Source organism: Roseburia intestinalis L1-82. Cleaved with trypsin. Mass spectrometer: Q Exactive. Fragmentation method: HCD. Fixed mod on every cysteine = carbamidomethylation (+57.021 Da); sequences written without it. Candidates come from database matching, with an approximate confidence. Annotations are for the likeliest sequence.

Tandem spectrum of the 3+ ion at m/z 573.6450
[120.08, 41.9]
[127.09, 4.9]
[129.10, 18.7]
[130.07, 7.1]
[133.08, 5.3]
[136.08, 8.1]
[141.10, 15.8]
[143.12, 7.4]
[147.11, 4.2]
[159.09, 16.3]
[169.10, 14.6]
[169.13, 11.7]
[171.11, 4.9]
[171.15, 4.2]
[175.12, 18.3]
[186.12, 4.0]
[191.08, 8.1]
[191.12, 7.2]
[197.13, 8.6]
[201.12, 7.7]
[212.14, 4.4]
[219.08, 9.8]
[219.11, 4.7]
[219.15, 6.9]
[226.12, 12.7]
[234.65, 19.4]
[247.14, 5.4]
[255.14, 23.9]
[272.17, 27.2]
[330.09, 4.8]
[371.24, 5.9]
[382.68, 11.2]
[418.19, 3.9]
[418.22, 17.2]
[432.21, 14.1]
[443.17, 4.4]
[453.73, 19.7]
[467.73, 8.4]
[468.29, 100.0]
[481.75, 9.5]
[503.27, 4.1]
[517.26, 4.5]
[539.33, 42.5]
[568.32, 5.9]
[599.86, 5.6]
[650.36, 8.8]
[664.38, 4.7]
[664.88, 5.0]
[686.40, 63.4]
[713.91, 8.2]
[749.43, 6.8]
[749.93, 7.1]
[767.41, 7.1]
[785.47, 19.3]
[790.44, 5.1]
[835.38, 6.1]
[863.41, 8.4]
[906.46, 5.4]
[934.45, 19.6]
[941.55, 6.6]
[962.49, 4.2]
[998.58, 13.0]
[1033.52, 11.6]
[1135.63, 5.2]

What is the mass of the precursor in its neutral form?
Mass (neutral) 1717.913 Da, computed as (m/z − 1.00728) × 3.

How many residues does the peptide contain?
Length: 16 residues.

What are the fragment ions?
imm(F) at 120.08 | a(2) at 141.10 | imm(W) at 159.09 | b(2) at 169.10 | internal PV-CO at 169.13 | y(1) at 175.12 | y(3)++ at 186.12 | internal FA-CO at 191.12 | internal PV at 197.13 | internal FA at 219.11 | internal VF-CO at 219.15 | internal PQ at 226.12 | y(4)++ at 234.65 | internal VF at 247.14 | y(2)-NH3 at 255.14 | y(2) at 272.17 | y(3) at 371.24 | b(8)++ at 418.19 | b(9)++ at 467.73 | y(4) at 468.29 | b(10)++ at 517.26 | y(5) at 539.33 | y(11)++ at 568.32 | y(6) at 686.40 | y(14)-NH3++ at 767.41 | y(7) at 785.47 | b(8) at 835.38 | a(9) at 906.46 | b(9) at 934.45 | y(9) at 941.55 | y(10) at 998.58 | b(10) at 1033.52 | y(11) at 1135.63

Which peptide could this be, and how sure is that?
APQWTHGGVVFAPVPR (99%)

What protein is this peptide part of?
Large ribosomal subunit protein uL4 (rplD, C7GD04), residues 80 to 95.

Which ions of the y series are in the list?
y1, y2, y3, y4, y5, y6, y7, y9, y10 and y11.